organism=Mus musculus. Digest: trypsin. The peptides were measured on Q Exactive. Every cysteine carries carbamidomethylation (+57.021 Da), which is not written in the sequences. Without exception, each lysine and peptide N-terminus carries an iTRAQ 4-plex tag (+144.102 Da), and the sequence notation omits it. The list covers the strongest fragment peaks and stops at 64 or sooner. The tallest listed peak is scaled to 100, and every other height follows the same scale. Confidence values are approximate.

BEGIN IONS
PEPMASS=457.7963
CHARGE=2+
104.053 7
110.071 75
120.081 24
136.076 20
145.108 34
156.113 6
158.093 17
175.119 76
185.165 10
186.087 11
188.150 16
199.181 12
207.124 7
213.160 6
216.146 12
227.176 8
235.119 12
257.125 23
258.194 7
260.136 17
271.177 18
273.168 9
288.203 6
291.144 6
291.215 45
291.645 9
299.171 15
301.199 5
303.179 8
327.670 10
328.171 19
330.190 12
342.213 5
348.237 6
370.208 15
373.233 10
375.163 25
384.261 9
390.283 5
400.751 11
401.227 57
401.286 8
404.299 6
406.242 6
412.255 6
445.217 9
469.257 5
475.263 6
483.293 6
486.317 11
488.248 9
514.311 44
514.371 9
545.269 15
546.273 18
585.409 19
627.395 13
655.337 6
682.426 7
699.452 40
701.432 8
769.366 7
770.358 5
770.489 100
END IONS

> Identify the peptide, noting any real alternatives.
ANALLIR
Estimated confidence: 0.85
Lower-ranked matches: ANAIIIR 0.15

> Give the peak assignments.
{"y1": 175.119, "b3": 401.227, "b4": 514.311, "y6": 699.452, "tag ion": 145.108, "y5": 585.409, "y2-NH3": 271.177, "y1-NH3": 158.093, "a1": 188.150, "NAL internal": 299.171, "b5": 627.395, "b2": 330.190, "b1": 216.146, "a4": 486.317, "a3": 373.233, "y3-NH3": 384.261, "y4": 514.371, "y3": 401.286, "y6-NH3": 682.426, "y2": 288.203, "NALL internal": 412.255}

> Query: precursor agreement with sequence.
We calculate m/z 457.7988, so the error is -5.5 ppm.

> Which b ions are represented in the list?
b1, b2, b3, b4 and b5.